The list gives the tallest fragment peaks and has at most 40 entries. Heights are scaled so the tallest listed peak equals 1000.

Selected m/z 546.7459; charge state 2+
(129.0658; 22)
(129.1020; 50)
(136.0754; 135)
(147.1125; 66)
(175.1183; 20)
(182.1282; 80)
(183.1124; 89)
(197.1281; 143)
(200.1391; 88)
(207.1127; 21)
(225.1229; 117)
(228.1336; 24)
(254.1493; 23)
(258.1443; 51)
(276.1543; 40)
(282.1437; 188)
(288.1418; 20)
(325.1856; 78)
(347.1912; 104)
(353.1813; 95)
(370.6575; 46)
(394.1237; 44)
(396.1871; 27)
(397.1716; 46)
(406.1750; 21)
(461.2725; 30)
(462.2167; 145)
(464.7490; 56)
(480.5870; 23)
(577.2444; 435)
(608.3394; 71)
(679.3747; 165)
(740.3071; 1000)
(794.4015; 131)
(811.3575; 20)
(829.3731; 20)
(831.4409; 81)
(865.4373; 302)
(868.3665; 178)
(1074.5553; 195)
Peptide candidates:
* [-17.0265]-QIGAYDDAEK | 0.99
Modified residues: cyclisation to pyroglutamate on the N-terminus
Calculated mass: 1091.4771 Da
Share of listed intensity explained: 68%
Order taken from the database: Q1-I2
Peak labels: 129.0658 int(GA), 129.1020 y1-H2O, 136.0754 imm Y, 147.1125 y1, 197.1281 a2, 207.1127 b2-H2O, 225.1229 b2, 254.1493 a3, 258.1443 y2-H2O, 276.1543 y2, 282.1437 b3, 325.1856 a4, 347.1912 y3, 353.1813 b4, 370.6575 y6^2, 394.1237 int(YDD), 397.1716 y7-H2O^2, 406.1750 y7^2, 462.2167 y4, 577.2444 y5, 740.3071 y6, 868.3665 y8

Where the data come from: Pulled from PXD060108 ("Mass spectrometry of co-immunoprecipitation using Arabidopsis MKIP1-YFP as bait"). Taxonomy: Arabidopsis thaliana. The sample: strain: Col-0; extract: anti-YFP co-immunoprecipitate. The protease used was trypsin. The mass spectrometer was Q Exactive. Charge deconvolution was applied to those fragments whose charge was readable.